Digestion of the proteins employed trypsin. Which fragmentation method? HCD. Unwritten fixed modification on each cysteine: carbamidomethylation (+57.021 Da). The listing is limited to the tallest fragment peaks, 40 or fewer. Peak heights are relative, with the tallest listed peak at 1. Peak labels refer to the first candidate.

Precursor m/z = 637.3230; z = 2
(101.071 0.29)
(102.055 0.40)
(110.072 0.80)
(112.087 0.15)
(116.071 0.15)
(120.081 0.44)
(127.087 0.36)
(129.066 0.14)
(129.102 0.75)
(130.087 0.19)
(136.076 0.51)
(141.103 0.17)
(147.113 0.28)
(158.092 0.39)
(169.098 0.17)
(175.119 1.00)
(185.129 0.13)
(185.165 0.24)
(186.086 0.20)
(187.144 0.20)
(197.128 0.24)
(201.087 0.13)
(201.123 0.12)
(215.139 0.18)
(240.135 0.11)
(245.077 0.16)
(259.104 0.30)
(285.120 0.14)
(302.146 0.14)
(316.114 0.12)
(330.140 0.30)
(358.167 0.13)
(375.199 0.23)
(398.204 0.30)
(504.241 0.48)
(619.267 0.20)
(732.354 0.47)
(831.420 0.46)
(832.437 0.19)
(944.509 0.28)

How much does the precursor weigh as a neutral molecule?
Subtract 1.00728 from the m/z and multiply the result by 2: 1272.631 Da.

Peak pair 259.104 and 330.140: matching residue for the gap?
Spacing 71.036 -> alanine (A), residue mass 71.037.

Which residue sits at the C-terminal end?
It is arginine (R).

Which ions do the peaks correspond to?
[(175.119, "y1"), (375.199, "y3"), (504.241, "y4"), (619.267, "y5"), (732.354, "y6"), (831.420, "y7"), (944.509, "y8"), (259.104, "b3"), (330.140, "b4"), (158.092, "y1-NH3"), (358.167, "y3-NH3"), (302.146, "a4"), (316.114, "DEA internal"), (102.055, "imm. E"), (112.087, "imm. R-NH3")]

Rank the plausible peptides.
GSNALVLDEAER
Posterior probability: 99%
Other contenders: none